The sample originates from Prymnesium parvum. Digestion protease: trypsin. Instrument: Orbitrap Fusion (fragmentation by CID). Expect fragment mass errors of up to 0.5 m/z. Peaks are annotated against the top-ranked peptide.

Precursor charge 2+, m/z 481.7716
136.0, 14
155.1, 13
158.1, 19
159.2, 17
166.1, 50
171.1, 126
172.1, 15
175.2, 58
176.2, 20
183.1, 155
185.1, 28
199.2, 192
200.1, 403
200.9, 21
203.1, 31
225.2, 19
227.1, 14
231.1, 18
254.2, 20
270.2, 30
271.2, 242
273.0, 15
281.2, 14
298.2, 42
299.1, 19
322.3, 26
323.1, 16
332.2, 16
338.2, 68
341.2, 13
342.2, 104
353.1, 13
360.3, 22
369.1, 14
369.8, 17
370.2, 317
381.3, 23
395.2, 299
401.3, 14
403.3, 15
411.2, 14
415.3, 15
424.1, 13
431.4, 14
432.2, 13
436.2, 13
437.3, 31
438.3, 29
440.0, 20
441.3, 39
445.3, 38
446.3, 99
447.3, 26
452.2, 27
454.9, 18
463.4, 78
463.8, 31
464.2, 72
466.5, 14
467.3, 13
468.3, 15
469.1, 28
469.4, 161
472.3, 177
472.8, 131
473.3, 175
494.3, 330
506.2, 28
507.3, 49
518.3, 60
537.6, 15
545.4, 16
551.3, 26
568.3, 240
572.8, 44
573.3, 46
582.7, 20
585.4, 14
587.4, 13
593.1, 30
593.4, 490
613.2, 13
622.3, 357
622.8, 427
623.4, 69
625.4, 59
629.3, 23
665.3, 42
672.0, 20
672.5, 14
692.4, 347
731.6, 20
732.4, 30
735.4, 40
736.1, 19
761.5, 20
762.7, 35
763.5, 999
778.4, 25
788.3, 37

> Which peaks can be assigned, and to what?
175.2	y1
338.2	y2
395.2	y3
494.3	y4
593.4	y5
692.4	y6
763.5	y7
446.3	y8²⁺
200.1	b2
271.2	b3
370.2	b4
469.4	b5
568.3	b6
625.4	b7
183.1	b2-NH3
452.2	b5-NH3
551.3	b6-NH3
342.2	a4
441.3	a5
472.8	prec-H2O²⁺

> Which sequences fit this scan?
AQAVVVGYR (secure, 99%)